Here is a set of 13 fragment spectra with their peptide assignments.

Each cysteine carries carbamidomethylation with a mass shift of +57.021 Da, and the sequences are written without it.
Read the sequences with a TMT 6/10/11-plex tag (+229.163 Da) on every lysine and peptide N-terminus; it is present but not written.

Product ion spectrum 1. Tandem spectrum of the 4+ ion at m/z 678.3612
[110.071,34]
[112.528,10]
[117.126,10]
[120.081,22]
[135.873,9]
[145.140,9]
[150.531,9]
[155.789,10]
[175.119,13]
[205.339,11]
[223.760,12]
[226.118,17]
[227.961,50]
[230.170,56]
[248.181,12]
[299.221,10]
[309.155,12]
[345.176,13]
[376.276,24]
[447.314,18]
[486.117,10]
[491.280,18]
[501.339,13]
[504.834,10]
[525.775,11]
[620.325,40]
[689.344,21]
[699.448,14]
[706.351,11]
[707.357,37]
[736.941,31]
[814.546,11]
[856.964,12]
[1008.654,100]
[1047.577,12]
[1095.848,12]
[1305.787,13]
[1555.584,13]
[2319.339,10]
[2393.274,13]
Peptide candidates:
  FNESLGCSDPQTHPVLIIGQLR (confidence 90%)
Identified fragments:
| m/z | ion |
|---|---|
| 110.071 | imm. H |
| 120.081 | imm. F |
| 175.119 | y1 |
| 226.118 | internal PQ |
| 230.170 | tag ion |
| 491.280 | b2 |
| 504.834 | y9^2 |
| 620.325 | b3 |
| 689.344 | b4-H2O |
| 699.448 | y6 |
| 707.357 | b4 |
| 1008.654 | y9 |

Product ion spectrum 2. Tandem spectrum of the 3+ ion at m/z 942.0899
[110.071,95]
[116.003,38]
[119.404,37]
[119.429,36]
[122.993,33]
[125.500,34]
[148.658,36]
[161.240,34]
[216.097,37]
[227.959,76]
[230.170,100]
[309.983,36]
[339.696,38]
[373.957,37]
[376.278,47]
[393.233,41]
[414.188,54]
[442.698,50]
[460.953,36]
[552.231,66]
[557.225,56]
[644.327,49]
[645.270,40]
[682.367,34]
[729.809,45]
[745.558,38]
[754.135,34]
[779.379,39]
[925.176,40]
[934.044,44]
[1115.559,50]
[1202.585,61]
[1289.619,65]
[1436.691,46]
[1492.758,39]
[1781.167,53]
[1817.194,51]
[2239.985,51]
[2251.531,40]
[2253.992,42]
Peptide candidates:
  DQGHCGSCWAFSSTGALEGQHFR (confidence 90%)
Identified fragments:
| m/z | ion |
|---|---|
| 110.071 | imm. H |
| 230.170 | tag ion |
| 414.188 | b5^2 |
| 442.698 | b6^2 |
| 557.225 | b8-H2O^2 |
| 644.327 | y5 |
| 1115.559 | y10 |
| 1202.585 | y11 |
| 1289.619 | y12 |
| 1436.691 | y13 |

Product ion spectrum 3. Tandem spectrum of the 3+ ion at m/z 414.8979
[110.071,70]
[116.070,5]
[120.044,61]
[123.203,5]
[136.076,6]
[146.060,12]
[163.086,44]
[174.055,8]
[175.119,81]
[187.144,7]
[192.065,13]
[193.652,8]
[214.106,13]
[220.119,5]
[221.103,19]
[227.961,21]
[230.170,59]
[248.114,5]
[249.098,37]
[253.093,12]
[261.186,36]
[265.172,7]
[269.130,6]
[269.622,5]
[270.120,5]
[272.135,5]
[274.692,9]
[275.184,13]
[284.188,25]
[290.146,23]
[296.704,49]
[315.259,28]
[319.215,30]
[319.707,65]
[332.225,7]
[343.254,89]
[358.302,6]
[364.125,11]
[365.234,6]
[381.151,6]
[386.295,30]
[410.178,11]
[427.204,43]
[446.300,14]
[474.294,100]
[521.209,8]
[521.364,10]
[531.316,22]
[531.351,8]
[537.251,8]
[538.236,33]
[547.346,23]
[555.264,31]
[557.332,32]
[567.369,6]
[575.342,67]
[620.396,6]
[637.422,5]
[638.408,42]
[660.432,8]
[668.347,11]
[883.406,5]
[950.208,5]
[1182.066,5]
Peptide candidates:
  LMTLQHDR (confidence 99%)
Identified fragments:
| m/z | ion |
|---|---|
| 110.071 | imm. H |
| 175.119 | y1 |
| 214.106 | y3^2 |
| 230.170 | tag ion |
| 253.093 | internal HD |
| 269.130 | y4-H2O^2 |
| 269.622 | y4-NH3^2 |
| 272.135 | y2-H2O |
| 290.146 | y2 |
| 315.259 | a1 |
| 343.254 | b1 |
| 381.151 | internal QHD |
| 410.178 | y3-NH3 |
| 427.204 | y3 |
| 446.300 | a2 |
| 474.294 | b2 |
| 537.251 | y4-H2O |
| 538.236 | y4-NH3 |
| 547.346 | a3 |
| 555.264 | y4 |
| 557.332 | b3-H2O |
| 575.342 | b3 |
| 668.347 | y5 |
| 883.406 | y7-NH3 |

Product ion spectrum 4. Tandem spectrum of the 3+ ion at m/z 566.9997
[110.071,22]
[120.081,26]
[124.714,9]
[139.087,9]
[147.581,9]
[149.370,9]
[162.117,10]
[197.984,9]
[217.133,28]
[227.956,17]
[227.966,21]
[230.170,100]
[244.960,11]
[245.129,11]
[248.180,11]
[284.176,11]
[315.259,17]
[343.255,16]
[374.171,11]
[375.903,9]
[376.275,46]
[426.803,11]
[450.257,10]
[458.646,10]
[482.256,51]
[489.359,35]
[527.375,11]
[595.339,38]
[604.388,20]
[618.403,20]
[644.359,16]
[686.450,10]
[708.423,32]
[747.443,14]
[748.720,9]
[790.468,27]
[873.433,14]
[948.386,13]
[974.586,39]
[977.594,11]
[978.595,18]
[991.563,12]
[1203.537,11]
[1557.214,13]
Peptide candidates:
  HDLLPFEELK (confidence 99%)
Identified fragments:
| m/z | ion |
|---|---|
| 110.071 | imm. H |
| 120.081 | imm. F |
| 230.170 | tag ion |
| 374.171 | internal PFE |
| 376.275 | y1 |
| 482.256 | b2 |
| 489.359 | y2 |
| 595.339 | b3 |
| 618.403 | y3 |
| 708.423 | b4 |
| 747.443 | y4 |
| 991.563 | y6 |

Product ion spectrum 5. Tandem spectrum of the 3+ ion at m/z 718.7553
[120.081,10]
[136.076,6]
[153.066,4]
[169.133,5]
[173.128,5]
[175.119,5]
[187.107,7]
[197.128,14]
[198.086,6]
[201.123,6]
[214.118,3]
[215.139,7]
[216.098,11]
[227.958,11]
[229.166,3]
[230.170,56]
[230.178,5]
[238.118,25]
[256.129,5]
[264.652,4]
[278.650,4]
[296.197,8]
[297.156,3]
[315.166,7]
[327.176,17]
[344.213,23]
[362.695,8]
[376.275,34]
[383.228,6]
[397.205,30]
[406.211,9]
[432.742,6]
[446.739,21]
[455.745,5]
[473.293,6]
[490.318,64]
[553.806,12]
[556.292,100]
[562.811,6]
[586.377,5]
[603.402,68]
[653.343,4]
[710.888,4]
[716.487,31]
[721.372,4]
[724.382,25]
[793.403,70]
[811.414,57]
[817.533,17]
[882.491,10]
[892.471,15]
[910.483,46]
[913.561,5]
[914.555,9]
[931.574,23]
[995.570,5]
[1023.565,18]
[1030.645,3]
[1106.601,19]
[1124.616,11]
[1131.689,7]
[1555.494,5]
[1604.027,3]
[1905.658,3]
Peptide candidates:
  NPDPASVLTVNTLLNK (confidence 99%)
Identified fragments:
| m/z | ion |
|---|---|
| 173.128 | internal TV-CO |
| 187.107 | internal SV |
| 197.128 | internal LT-H2O |
| 198.086 | internal NT-H2O |
| 201.123 | internal TV |
| 214.118 | internal VN |
| 215.139 | internal LT |
| 216.098 | internal NT |
| 230.170 | tag ion |
| 238.118 | internal PAS-H2O |
| 256.129 | internal PAS |
| 297.156 | internal TVN-H2O |
| 315.166 | internal TVN |
| 344.213 | b1 |
| 376.275 | y1 |
| 473.293 | y2-NH3 |
| 490.318 | y2 |
| 556.292 | b3 |
| 586.377 | y3-NH3 |
| 603.402 | y3 |
| 653.343 | b4 |
| 716.487 | y4 |
| 724.382 | b5 |
| 793.403 | b6-H2O |
| 811.414 | b6 |
| 817.533 | y5 |
| 882.491 | a7 |
| 892.471 | b7-H2O |
| 910.483 | b7 |
| 913.561 | y6-H2O |
| 914.555 | y6-NH3 |
| 931.574 | y6 |
| 995.570 | a8 |
| 1023.565 | b8 |
| 1030.645 | y7 |
| 1106.601 | b9-H2O |
| 1124.616 | b9 |
| 1131.689 | y8 |

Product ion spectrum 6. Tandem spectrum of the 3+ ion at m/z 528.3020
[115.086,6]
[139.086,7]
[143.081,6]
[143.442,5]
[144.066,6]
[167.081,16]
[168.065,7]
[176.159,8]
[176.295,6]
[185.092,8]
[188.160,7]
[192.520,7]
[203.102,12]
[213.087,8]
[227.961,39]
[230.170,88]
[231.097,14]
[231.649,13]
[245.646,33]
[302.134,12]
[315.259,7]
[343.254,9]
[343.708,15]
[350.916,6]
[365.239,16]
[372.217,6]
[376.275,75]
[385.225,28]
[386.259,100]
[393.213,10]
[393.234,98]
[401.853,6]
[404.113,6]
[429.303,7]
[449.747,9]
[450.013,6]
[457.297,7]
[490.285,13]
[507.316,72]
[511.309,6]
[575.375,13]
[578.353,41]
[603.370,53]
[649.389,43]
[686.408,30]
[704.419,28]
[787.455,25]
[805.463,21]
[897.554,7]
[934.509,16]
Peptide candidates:
  YPLTTEAAMK (confidence 99%)
Identified fragments:
| m/z | ion |
|---|---|
| 115.086 | internal AA-CO |
| 143.081 | internal AA |
| 185.092 | internal TT-H2O |
| 203.102 | internal TT |
| 213.087 | internal TE-H2O |
| 230.170 | tag ion |
| 231.097 | internal TE |
| 245.646 | y2-NH3^2 |
| 302.134 | internal TEA |
| 365.239 | a1 |
| 376.275 | y1 |
| 393.234 | b1 |
| 490.285 | b2 |
| 507.316 | y2 |
| 575.375 | a3 |
| 578.353 | y3 |
| 603.370 | b3 |
| 649.389 | y4 |
| 686.408 | b4-H2O |
| 704.419 | b4 |
| 787.455 | b5-H2O |
| 805.463 | b5 |
| 934.509 | b6 |

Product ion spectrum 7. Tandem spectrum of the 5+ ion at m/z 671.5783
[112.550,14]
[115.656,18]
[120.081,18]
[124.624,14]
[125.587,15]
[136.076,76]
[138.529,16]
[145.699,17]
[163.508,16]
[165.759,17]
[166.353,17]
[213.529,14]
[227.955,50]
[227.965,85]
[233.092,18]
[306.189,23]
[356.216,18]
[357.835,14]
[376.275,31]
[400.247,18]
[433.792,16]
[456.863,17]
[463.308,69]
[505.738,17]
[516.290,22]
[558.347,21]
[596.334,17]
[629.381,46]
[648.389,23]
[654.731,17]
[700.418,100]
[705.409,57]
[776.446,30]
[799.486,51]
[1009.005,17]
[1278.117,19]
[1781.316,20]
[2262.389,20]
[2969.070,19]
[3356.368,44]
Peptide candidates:
  VGATAAVYSAAILEYLTAEVLELAGNASK (confidence 90%)
Identified fragments:
| m/z | ion |
|---|---|
| 136.076 | imm. Y |
| 356.216 | internal ILE |
| 376.275 | y1 |
| 463.308 | y2 |
| 558.347 | b4 |
| 629.381 | b5 |
| 648.389 | y4 |
| 700.418 | b6 |
| 705.409 | y5 |
| 776.446 | y6 |
| 799.486 | b7 |

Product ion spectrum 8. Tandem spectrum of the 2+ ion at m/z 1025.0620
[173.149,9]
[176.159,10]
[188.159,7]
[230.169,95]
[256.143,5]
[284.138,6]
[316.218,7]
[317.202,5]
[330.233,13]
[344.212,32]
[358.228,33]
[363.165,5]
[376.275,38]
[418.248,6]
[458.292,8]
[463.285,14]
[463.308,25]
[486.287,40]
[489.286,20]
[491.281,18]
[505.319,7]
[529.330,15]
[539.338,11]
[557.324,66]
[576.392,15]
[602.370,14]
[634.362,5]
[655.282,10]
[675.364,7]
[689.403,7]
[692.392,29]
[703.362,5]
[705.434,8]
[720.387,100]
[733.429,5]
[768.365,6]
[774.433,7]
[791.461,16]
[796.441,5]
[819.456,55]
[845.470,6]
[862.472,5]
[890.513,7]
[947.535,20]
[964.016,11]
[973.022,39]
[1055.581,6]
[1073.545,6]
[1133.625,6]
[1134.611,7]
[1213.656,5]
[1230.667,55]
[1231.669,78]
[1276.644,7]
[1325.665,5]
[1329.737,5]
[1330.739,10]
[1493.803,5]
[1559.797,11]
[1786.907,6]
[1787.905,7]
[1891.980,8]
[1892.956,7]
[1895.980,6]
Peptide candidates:
  QQAYVPWGGQEISK (confidence 99%)
Identified fragments:
| m/z | ion |
|---|---|
| 230.169 | tag ion |
| 256.143 | internal PW-CO |
| 284.138 | internal PW |
| 330.233 | a1 |
| 358.228 | b1 |
| 363.165 | internal QAY |
| 376.275 | y1 |
| 458.292 | a2 |
| 463.308 | y2 |
| 486.287 | b2 |
| 529.330 | a3 |
| 557.324 | b3 |
| 576.392 | y3 |
| 655.282 | internal PWGGQE |
| 692.392 | a4 |
| 703.362 | b4-NH3 |
| 705.434 | y4 |
| 720.387 | b4 |
| 791.461 | a5 |
| 819.456 | b5 |
| 890.513 | y6 |
| 947.535 | y7 |
| 1133.625 | y8 |
| 1230.667 | y9 |
| 1231.669 | y9 13C |
| 1329.737 | y10 |

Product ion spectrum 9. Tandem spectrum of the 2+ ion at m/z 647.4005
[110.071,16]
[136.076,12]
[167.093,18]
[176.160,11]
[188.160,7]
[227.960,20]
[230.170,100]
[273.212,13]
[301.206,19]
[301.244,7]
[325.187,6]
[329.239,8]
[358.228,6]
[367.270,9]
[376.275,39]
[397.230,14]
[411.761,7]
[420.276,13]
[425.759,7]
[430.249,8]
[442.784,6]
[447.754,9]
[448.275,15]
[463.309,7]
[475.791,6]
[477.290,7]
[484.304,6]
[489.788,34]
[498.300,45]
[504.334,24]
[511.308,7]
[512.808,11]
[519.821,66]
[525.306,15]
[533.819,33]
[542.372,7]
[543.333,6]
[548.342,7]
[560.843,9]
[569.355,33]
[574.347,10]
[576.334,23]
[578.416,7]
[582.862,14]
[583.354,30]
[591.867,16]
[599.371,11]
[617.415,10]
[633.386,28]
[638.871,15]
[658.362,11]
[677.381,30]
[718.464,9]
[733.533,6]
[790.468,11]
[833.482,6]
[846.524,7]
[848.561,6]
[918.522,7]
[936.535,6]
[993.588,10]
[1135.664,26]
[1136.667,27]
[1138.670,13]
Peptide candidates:
  AFQTIQK (confidence 99%)
Identified fragments:
| m/z | ion |
|---|---|
| 230.170 | tag ion |
| 273.212 | a1 |
| 301.206 | b1 |
| 376.275 | y1 |
| 420.276 | a2 |
| 448.275 | b2 |
| 504.334 | y2 |
| 548.342 | a3 |
| 576.334 | b3 |
| 617.415 | y3 |
| 677.381 | b4 |
| 718.464 | y4 |
| 790.468 | b5 |
| 846.524 | y5 |
| 918.522 | b6 |
| 993.588 | y6 |

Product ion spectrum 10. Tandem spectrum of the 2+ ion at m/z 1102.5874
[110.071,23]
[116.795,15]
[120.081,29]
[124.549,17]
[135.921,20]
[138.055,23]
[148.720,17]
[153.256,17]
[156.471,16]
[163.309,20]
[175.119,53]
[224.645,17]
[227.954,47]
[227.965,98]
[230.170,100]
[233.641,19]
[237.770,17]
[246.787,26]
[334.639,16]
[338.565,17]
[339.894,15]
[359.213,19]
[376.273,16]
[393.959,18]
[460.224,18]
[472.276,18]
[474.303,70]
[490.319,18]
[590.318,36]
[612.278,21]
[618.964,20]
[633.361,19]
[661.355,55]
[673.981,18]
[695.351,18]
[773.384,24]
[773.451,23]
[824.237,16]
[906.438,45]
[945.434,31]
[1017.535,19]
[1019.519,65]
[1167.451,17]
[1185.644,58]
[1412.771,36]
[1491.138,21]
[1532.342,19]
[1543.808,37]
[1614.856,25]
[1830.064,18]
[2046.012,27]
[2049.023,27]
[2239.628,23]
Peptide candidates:
  SCLAMGGLPVSEALDVISR (confidence 90%)
Identified fragments:
| m/z | ion |
|---|---|
| 175.119 | y1 |
| 230.170 | tag ion |
| 474.303 | y4 |
| 590.318 | b3 |
| 633.361 | a4 |
| 661.355 | b4 |
| 773.451 | y7 |
| 906.438 | b7 |
| 1019.519 | b8 |
| 1185.644 | y11 |
| 1412.771 | y14 |
| 1543.808 | y15 |
| 1614.856 | y16 |

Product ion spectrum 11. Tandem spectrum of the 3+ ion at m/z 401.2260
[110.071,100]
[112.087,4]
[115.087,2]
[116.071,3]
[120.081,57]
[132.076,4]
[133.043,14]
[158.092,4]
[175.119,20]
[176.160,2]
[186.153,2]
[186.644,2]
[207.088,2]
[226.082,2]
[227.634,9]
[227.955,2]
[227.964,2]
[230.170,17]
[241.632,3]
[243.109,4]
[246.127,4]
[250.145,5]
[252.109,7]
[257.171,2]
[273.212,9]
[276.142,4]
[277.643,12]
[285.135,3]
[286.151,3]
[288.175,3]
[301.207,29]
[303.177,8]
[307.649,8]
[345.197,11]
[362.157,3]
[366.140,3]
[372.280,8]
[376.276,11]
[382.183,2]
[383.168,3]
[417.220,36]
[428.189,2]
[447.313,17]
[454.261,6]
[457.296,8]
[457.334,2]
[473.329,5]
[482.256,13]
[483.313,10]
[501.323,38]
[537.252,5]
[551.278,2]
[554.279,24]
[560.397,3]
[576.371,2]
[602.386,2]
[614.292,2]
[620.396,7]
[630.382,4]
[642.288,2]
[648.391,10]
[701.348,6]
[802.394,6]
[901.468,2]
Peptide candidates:
  AVTFHNQR (confidence 99%)
Identified fragments:
| m/z | ion |
|---|---|
| 110.071 | imm. H |
| 112.087 | imm. R-NH3 |
| 120.081 | imm. F |
| 158.092 | y1-NH3 |
| 175.119 | y1 |
| 230.170 | tag ion |
| 243.109 | internal NQ |
| 252.109 | internal HN |
| 273.212 | a1 |
| 277.643 | y4^2 |
| 285.135 | internal FH |
| 286.151 | y2-NH3 |
| 301.207 | b1 |
| 303.177 | y2 |
| 372.280 | a2 |
| 417.220 | y3 |
| 473.329 | a3 |
| 483.313 | b3-H2O |
| 501.323 | b3 |
| 537.252 | y4-NH3 |
| 554.279 | y4 |
| 620.396 | a4 |
| 630.382 | b4-H2O |
| 648.391 | b4 |
| 701.348 | y5 |
| 802.394 | y6 |
| 901.468 | y7 |

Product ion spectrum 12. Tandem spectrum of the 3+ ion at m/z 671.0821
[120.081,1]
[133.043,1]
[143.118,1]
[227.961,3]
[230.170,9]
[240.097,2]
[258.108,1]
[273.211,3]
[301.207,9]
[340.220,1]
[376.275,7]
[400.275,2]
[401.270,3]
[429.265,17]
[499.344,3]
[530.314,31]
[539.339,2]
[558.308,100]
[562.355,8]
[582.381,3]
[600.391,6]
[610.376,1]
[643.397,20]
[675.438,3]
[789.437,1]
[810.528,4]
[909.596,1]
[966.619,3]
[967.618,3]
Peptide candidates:
  AVVTPIVGIEQLWK (confidence 99%)
Identified fragments:
| m/z | ion |
|---|---|
| 230.170 | tag ion |
| 273.211 | a1 |
| 301.207 | b1 |
| 376.275 | y1 |
| 400.275 | b2 |
| 499.344 | b3 |
| 562.355 | y2 |
| 582.381 | b4-H2O |
| 600.391 | b4 |
| 675.438 | y3 |
| 810.528 | b6 |
| 909.596 | b7 |
| 966.619 | b8 |

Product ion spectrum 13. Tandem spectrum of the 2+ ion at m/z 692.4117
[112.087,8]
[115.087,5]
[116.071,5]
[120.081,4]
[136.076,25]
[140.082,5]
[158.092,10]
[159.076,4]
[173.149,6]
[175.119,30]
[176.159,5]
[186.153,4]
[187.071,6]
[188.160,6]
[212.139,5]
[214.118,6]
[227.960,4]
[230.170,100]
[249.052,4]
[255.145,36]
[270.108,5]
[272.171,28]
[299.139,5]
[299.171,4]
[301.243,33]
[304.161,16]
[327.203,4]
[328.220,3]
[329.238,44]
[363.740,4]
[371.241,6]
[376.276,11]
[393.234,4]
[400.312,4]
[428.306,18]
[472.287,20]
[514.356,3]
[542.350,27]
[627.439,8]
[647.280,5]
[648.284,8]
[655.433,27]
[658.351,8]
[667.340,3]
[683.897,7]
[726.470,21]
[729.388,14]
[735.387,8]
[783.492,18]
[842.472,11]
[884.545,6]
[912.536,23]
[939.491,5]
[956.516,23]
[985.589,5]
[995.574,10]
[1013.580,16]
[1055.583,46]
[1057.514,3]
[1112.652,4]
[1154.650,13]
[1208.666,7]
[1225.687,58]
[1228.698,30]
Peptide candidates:
  VVNLAGETVPR (confidence 99%)
Identified fragments:
| m/z | ion |
|---|---|
| 112.087 | imm. R-NH3 |
| 158.092 | y1-NH3 |
| 159.076 | internal GE-CO |
| 175.119 | y1 |
| 187.071 | internal GE |
| 214.118 | internal VN |
| 230.170 | tag ion |
| 255.145 | y2-NH3 |
| 272.171 | y2 |
| 299.171 | internal NLA |
| 301.243 | a1 |
| 327.203 | internal VNL |
| 329.238 | b1 |
| 371.241 | y3 |
| 400.312 | a2 |
| 428.306 | b2 |
| 472.287 | y4 |
| 514.356 | a3 |
| 542.350 | b3 |
| 627.439 | a4 |
| 655.433 | b4 |
| 658.351 | y6 |
| 683.897 | precursor-NH3^2 |
| 726.470 | b5 |
| 729.388 | y7 |
| 783.492 | b6 |
| 842.472 | y8 |
| 884.545 | a7 |
| 912.536 | b7 |
| 939.491 | y9-NH3 |
| 956.516 | y9 |
| 985.589 | a8 |
| 995.574 | b8-H2O |
| 1013.580 | b8 |
| 1055.583 | y10 |
| 1112.652 | b9 |

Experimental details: Taxon: Drosophila melanogaster. The sample: material: embryos; time: 18-24 h after egg laying; extract: anti-HA immunoprecipitation; mixed conditions: BRWD3-HA IP and Oregon-R control IP, 3 replicates each. Digested with trypsin. Precursors were fragmented using HCD; instrument: Orbitrap Fusion.